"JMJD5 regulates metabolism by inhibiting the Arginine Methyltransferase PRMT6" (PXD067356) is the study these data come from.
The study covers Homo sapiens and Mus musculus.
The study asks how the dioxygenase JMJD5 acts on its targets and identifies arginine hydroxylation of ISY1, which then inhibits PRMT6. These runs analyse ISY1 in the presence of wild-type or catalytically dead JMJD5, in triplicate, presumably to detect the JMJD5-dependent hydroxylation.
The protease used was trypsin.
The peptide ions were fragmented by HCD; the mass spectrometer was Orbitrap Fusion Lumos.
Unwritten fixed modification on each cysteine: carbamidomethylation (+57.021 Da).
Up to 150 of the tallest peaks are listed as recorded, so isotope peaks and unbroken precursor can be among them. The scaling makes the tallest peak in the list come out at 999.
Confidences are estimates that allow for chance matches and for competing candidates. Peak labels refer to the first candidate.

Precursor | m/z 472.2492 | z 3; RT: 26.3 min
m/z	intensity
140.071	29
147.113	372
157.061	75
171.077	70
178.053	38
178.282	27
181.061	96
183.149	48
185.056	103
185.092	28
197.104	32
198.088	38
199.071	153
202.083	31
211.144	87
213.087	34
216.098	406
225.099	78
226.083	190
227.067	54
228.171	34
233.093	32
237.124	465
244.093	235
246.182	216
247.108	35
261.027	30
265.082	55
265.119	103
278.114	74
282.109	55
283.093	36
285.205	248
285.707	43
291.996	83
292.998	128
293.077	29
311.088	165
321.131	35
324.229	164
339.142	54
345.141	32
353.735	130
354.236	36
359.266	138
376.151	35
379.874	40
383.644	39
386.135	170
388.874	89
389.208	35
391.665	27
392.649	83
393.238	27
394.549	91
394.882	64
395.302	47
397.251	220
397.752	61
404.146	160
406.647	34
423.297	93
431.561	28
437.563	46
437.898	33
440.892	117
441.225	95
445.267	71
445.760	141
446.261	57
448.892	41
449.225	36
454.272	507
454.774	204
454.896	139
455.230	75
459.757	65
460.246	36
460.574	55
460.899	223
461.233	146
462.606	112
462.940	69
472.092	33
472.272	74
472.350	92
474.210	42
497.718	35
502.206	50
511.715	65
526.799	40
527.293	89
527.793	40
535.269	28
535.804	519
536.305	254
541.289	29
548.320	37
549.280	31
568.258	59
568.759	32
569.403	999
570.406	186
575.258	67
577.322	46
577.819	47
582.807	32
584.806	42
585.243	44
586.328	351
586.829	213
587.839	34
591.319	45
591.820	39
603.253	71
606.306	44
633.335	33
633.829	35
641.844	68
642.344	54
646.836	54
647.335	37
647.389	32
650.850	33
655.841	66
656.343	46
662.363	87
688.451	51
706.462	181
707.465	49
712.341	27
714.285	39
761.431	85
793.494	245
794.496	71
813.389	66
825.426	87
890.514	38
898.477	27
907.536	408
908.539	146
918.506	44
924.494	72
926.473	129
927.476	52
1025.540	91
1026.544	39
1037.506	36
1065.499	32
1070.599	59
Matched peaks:
147.113,y1 +K
246.182,y2 +V
359.266,y3 +L
569.403,y5 +PL
285.205,y5++
706.462,y6 +H
353.735,y6++
793.494,y7 +S
397.251,y7++
907.536,y8 +N
454.272,y8++
1070.599,y9 +Y
535.804,y9++
586.328,y10++ +T
650.850,y11++ +E
244.093,b2 +NE
345.141,b3 +T
228.171,y2-H2O
890.514,y8-NH3
445.267,y8-H2O++
445.760,y8-NH3++
526.799,y9-H2O++
527.293,y9-NH3++
577.322,y10-H2O++
577.819,y10-NH3++
641.844,y11-H2O++
226.083,b2-H2O
227.067,b2-NH3
216.098,a2
183.149,int. PL-CO
197.104,int. SH-CO
202.083,int. NS
211.144,int. PL
225.099,int. SH
237.124,int. TY-CO
247.108,int. TY-H2O
265.119,int. TY
278.114,int. YN
321.131,int. NSH-H2O
324.229,int. PLL
339.142,int. NSH
423.297,int. PLLV
502.206,int. YNSH
285.707,y5++ 13C
354.236,y6++ 13C
397.752,y7++ 13C
446.261,y8-NH3++ 13C
454.774,y8++ 13C
527.793,y9-NH3++ 13C
536.305,y9++ 13C
570.406,y5 13C
586.829,y10++ 13C
642.344,y11-H2O++ 13C
707.465,y6 13C
794.496,y7 13C
908.539,y8 13C
ID: NETYNSHPLLVK (99%)
Molecular formula: C63H99N17O20
Calculated mass: 1413.7252 Da
Error: +0.4 ppm
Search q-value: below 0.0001
Order not fixed by the main ion series: P8-L9